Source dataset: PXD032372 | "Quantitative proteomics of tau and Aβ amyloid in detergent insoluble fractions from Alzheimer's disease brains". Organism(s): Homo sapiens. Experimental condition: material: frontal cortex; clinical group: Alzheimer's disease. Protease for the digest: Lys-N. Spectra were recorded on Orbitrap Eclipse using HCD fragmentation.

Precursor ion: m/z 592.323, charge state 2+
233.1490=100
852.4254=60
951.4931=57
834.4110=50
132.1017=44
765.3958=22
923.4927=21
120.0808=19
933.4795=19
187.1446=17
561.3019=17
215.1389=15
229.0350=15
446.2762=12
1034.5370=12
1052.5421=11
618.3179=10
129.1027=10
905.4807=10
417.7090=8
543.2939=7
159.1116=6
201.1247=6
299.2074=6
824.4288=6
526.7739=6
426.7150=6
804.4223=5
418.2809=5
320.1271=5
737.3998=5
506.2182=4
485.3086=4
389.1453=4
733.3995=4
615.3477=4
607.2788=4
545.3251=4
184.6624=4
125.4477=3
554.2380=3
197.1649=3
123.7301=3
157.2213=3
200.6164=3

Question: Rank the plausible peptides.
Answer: KGIFN(+0.98)GFSVTL, 99%

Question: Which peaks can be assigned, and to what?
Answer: 132.1017 y1 +L, 233.1490 y2 +T, 299.2074 b3 +KGI, 446.2762 b4 +F, 561.3019 b5 +N(+0.98), 618.3179 b6 +G, 765.3958 b7 +F, 852.4254 b8 +S, 426.7150 b8²⁺, 951.4931 b9 +V, 1052.5421 b10 +T, 526.7739 b10²⁺, 215.1389 y2-H2O, 543.2939 b5-H2O, 834.4110 b8-H2O, 417.7090 b8-H2O²⁺, 933.4795 b9-H2O, 1034.5370 b10-H2O, 418.2809 a4, 737.3998 a7, 824.4288 a8, 923.4927 a9, 201.1247 internal VT, 120.0808 immonium F

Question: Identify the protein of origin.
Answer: Solute carrier family 25 member 3 (SLC25A3, Q00325), residues 101 to 111.